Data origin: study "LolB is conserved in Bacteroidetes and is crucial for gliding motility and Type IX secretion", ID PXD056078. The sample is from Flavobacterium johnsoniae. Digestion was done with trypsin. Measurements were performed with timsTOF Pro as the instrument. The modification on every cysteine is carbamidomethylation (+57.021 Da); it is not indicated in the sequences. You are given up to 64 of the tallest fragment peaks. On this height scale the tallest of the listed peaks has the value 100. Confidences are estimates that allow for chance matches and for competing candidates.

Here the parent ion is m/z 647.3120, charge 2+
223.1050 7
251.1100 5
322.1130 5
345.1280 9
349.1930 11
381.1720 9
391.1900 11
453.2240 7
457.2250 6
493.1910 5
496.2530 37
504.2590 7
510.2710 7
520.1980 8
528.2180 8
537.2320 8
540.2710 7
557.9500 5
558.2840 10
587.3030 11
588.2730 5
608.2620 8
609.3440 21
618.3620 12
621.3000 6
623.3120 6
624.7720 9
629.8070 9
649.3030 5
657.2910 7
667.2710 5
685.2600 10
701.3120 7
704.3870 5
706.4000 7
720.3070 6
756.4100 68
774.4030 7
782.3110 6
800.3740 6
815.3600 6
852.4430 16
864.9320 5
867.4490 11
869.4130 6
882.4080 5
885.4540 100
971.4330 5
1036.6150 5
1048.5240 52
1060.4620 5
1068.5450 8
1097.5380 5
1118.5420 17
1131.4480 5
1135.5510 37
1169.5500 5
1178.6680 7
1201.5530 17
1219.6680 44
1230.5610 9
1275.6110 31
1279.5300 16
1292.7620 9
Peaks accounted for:
m/z 349.19: y3 +MAK
m/z 496.25: y4 +F
m/z 609.34: y5 +L
m/z 756.41: y6 +F
m/z 885.45: y7 +E
m/z 1048.52: y8 +Y
m/z 1135.55: y9 +S
m/z 867.45: y7-H2O
m/z 1118.54: y9-NH3
m/z 520.20: b5-H2O
m/z 667.27: b6-H2O
ID: GTSYEFLFMAK
Posterior probability: 99%
Formula: C61H88N12O17S | Intensity explained: 45% | Cleavages seen: 7 of 10 | Measured neutral mass: 1292.609 Da | Stretches of unproven order: G1-T2, M9-K11